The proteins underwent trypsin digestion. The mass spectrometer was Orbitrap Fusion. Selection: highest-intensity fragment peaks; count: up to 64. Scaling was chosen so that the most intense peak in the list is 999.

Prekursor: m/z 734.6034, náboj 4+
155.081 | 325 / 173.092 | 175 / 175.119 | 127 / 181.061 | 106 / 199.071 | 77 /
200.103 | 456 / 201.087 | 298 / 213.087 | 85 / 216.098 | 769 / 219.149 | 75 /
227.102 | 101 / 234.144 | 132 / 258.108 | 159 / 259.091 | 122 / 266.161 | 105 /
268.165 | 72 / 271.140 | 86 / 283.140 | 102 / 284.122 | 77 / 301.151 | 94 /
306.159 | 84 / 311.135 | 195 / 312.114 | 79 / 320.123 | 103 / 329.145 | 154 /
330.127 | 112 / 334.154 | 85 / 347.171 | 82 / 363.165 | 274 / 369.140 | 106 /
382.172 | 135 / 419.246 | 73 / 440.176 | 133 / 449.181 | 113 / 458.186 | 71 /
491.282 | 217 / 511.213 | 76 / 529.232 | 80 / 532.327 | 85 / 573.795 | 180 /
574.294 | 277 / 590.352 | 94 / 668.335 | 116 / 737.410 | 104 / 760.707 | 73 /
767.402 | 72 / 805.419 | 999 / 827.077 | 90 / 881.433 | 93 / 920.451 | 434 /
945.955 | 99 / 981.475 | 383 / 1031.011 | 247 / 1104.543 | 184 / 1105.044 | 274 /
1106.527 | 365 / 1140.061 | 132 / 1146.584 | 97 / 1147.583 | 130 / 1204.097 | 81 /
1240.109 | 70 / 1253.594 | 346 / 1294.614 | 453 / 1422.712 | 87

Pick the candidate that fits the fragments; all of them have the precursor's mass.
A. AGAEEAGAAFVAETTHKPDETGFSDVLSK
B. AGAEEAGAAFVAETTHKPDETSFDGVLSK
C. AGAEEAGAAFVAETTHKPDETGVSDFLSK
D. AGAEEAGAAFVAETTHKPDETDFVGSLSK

D fits best. How many b and y ions match? 14 for A, 14 for B, 14 for C and 16 for D.

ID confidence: 99%
Labelled peaks: 200.10 (b3), 234.14 (y2), 258.11 (internal GAE), 271.14 (internal AGAA), 301.15 (a4), 311.14 (b4-H2O), 329.15 (b4), 330.13 (internal AEE), 347.17 (internal GAAF), 440.18 (b5-H2O), 458.19 (b5), 491.28 (y5), 511.21 (b6-H2O), 590.35 (y6), 737.41 (y7), 881.43 (y16^2+), 945.96 (y17^2+), 981.48 (y18^2+), 1031.01 (y19^2+), 1104.54 (y20^2+), 1105.04 (y20^2+ 13C), 1140.06 (y21^2+), 1204.10 (y23^2+), 1294.61 (y12), 1422.71 (y13)